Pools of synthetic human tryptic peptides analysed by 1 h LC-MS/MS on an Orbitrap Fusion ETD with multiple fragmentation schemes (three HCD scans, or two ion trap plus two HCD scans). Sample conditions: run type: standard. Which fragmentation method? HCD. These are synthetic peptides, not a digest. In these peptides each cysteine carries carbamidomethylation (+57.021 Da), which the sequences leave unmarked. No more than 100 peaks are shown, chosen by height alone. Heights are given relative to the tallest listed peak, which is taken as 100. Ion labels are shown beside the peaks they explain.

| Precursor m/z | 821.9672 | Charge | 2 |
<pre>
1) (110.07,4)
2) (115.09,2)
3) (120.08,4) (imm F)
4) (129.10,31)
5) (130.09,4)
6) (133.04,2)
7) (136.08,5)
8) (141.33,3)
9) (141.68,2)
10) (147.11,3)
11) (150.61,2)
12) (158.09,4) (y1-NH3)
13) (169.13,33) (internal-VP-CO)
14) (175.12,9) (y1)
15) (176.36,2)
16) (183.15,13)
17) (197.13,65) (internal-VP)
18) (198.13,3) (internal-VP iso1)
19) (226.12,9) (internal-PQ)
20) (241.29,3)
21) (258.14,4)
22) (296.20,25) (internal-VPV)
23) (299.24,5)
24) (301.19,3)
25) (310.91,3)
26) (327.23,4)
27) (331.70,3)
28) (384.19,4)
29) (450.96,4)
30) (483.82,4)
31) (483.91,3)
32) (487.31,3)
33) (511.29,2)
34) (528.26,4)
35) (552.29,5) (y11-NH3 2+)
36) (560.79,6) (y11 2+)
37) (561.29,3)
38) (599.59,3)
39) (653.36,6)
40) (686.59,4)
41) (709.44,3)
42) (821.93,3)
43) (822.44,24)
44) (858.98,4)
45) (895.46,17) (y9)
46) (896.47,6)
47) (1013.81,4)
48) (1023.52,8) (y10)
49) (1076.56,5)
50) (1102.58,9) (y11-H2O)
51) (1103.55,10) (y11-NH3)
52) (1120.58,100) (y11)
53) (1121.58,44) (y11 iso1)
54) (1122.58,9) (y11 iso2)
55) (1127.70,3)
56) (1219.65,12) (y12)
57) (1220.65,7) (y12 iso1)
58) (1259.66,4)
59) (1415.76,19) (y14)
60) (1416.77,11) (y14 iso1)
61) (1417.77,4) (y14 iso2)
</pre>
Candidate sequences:
  KVPVVPQGTASLGFSR (90%)
Modified residues: none; Bond coverage: 6 of 15